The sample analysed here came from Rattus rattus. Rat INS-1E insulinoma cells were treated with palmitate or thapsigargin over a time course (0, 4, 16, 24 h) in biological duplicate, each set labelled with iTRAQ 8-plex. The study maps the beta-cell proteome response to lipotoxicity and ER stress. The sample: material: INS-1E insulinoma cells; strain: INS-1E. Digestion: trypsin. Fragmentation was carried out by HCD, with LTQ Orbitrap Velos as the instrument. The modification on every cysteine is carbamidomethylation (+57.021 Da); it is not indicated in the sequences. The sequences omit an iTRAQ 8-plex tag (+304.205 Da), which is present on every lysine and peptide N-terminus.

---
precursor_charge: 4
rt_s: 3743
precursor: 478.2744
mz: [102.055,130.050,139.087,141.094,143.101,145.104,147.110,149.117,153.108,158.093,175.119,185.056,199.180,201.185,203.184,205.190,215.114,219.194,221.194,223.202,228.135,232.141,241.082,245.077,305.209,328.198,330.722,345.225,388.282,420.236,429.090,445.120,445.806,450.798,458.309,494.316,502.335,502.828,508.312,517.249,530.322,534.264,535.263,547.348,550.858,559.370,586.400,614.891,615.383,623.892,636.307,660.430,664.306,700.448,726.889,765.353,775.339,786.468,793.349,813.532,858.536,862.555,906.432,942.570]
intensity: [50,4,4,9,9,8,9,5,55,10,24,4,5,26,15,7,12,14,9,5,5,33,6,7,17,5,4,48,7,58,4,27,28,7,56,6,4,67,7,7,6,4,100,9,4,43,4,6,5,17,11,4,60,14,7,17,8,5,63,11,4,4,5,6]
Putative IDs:
#1 N(deam)DEELNKLLGR - 0.99
Modifications: deamidation on N1; Theoretical neutral mass: 1909.0730 Da; Mass error: -2.4 ppm; Share of listed intensity explained: 72%; Cleavages seen: 10 of 10; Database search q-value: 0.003; Neutral mass: 1909.068 Da; Order not shown by the fragments: none
Peak labels:
mz,ion
102.055,imm E
158.093,y(1)-NH3
175.119,y(1)
215.114,y(2)-NH3
228.135,LN internal
232.141,y(2)
245.077,DE internal
305.209,cleaved tag
328.198,y(3)-NH3
345.225,y(3)
420.236,b(1)
445.806,y(5)(2+)
458.309,y(4)
494.316,y(6)-NH3(2+)
502.828,y(6)(2+)
517.249,b(2)-H2O
535.263,b(2)
547.348,NK internal
550.858,y(7)-NH3(2+)
559.370,y(7)(2+)
614.891,y(8)-H2O(2+)
615.383,y(8)-NH3(2+)
623.892,y(8)(2+)
636.307,a(3)
660.430,LNK internal
664.306,b(3)
726.889,b(7)(2+)
765.353,a(4)
775.339,b(4)-H2O
793.349,b(4)
906.432,b(5)